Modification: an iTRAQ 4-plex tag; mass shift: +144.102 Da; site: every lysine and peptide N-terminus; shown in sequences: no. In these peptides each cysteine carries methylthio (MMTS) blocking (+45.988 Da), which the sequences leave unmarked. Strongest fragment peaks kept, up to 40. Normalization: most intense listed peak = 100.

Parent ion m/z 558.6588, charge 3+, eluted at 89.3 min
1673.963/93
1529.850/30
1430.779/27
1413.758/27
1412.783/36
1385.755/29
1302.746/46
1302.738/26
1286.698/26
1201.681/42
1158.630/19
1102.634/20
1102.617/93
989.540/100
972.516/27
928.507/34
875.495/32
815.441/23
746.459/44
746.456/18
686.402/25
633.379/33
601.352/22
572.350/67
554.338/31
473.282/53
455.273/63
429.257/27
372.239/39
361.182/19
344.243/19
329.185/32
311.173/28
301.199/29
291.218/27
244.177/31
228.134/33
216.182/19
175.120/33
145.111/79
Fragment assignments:
m/z 175.120: y1
m/z 361.182: y3
m/z 633.379: y4
m/z 746.459: y5
m/z 875.495: y6
m/z 989.540: y7
m/z 1102.634: y8
m/z 1201.681: y9
m/z 601.352: y9²⁺
m/z 1302.746: y10
m/z 244.177: b1
m/z 372.239: b2
m/z 473.282: b3
m/z 572.350: b4
m/z 928.507: b7
m/z 429.257: y6-H2O²⁺
m/z 972.516: y7-NH3
m/z 1412.783: y11-H2O
m/z 1413.758: y11-NH3
m/z 455.273: b3-H2O
m/z 554.338: b4-H2O
m/z 216.182: a1
m/z 344.243: a2
m/z 1673.963: p
m/z 228.134: internal IN
Top hit: VQTVINELKGER
ID confidence: very high
Mods: only the fixed ones
Elemental formula: C67[13C]6H128N20[15N]2O22
Calculated monoisotopic mass: 1672.9716 Da
Backbone bonds with an ion: 10 of 11
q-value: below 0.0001
Precursor neutral mass: 1672.955 Da
Residues the ladder does not order: G10-E11

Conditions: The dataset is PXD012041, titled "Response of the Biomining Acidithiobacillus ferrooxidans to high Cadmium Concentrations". Biological source: Acidithiobacillus ferrooxidans ATCC 53993. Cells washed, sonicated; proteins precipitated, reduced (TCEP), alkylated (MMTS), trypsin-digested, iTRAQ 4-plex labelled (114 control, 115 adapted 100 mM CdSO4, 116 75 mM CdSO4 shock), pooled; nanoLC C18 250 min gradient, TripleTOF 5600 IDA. The sample: strain: ATCC 53993; material: cells; itraq mix: control (114), adapted to 100 mM CdSO4 (115), 60 min shock in 75 mM CdSO4 (116). The sample was digested using trypsin. The instrument was TripleTOF 5600.